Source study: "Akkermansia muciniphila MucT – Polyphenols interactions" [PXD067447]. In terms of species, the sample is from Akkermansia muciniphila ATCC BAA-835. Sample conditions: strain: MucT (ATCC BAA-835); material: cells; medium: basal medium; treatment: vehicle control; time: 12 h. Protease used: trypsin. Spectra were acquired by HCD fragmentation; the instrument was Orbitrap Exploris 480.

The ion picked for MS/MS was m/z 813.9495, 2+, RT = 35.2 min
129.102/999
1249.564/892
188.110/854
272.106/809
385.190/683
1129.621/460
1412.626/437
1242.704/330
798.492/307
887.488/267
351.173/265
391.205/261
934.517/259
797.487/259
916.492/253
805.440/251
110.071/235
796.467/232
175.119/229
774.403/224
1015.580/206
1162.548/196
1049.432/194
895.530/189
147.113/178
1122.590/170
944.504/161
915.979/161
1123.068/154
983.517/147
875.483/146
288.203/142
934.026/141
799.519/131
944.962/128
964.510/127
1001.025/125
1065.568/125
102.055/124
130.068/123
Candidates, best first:
* [Delta:H(2)C(2)]-MNIINKIEQEQLK | 80%
* another sequence or form | 20%
Precursor neutral mass: 1625.884 Da
Fragment ions: [(147.113, "y1"), (774.403, "y6"), (887.488, "y7"), (1015.580, "y8"), (1129.621, "y9"), (1242.704, "y10"), (272.106, "b2"), (385.190, "b3"), (129.102, "y1-18"), (130.068, "a1"), (805.440, "precursor-17^2"), (102.055, "imm E")]